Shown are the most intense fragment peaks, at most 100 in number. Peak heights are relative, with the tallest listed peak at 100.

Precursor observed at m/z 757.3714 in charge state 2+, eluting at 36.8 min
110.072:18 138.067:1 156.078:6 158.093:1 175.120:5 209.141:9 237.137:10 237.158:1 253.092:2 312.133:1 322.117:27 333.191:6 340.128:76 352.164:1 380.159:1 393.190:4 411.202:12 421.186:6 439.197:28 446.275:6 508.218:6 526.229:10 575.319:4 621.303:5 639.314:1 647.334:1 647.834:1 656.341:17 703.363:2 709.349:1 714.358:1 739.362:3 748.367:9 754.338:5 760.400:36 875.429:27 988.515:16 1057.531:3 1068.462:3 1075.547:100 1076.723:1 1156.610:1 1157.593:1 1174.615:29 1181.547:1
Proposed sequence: SDHVSLDGQELGTR, probability 0.99
Chemical formula: C61H100N20O25 | Monoisotopic mass: 1512.7168 Da | Backbone bonds with an ion: 10 of 13 | From protein: SH3 domain-binding protein 5-like (SH3BP5L, Q7L8J4) | Residues: 358-371 | Protein's organism: Homo sapiens | Stretches of unproven order: S1-D2, G8-Q9, G12-T13
Peak assignments: y10 1075.547, b3 340.128, y7 760.400, y11 1174.615, b4 439.197, b3-H2O 322.117, y8 875.429, immonium H 110.072, y12²⁺ 656.341, y9 988.515, a4 411.202, b5 526.229, int HV 237.137, precursor-H2O²⁺ 748.367, int HV-CO 209.141, y4 446.275, b4-H2O 421.186, b5-H2O 508.218, y3 333.191, b6-H2O 621.303, b7 754.338, y1 175.120, y5 575.319, y10-H2O 1057.531, b10 1068.462, int DH 253.092, b6 639.314, b11 1181.547, y11-NH3 1157.593, y12-NH3²⁺ 647.834, y11-H2O 1156.610, a3 312.133, int DHV 352.164, y1-NH3 158.093, y12-H2O²⁺ 647.334

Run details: The analysed material came from Homo sapiens. These are HCD spectra.